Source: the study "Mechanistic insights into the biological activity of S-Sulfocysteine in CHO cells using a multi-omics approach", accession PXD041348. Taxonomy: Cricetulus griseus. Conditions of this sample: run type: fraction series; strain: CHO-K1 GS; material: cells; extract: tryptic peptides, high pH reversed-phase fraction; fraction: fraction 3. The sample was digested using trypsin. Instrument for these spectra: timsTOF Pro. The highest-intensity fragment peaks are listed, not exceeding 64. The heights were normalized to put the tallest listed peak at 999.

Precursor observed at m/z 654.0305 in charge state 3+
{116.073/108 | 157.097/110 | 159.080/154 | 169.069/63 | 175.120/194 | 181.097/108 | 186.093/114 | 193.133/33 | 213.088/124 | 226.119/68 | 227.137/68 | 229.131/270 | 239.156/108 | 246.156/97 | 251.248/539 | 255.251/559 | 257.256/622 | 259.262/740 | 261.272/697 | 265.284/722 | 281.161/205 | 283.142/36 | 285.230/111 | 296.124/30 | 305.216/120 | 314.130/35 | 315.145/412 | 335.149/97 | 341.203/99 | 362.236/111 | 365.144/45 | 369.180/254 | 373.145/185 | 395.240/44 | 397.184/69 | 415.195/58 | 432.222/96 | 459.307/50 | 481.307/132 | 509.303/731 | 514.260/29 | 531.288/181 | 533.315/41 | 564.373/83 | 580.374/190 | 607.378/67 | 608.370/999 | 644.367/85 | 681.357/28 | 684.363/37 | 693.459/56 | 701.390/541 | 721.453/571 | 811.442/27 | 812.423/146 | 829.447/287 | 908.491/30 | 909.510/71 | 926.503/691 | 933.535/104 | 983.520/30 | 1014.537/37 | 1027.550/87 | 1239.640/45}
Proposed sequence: [TMTpro]-GFVLPDTPQGLVGEAR
Match probability: 99%
Not ruled out: -
Mass error: -2.7 ppm
Bond coverage: 13 of 15
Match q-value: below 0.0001
Taxon: Cricetulus griseus
Precursor neutral mass: 1959.070 Da
Order taken from the database: P5-D6, G13-E14
Labelled peaks:
608.370	b3
509.303	b2
926.503	y9
721.453	b4
701.390	y7
829.447	y8
229.131	y2-NH3
175.120	y1
580.374	a3
531.288	y5
812.423	y8-NH3
481.307	a2
213.088	int PD
305.216	intact tag
362.236	b1
157.097	int VG
933.535	b6
246.156	y2
432.222	y4
1027.550	y10
644.367	y6
226.119	int PQ
415.195	y4-NH3
693.459	a4
1239.640	y12
684.363	y7-NH3
283.142	int PQG
908.491	y9-H2O
514.260	y5-NH3
811.442	y8-H2O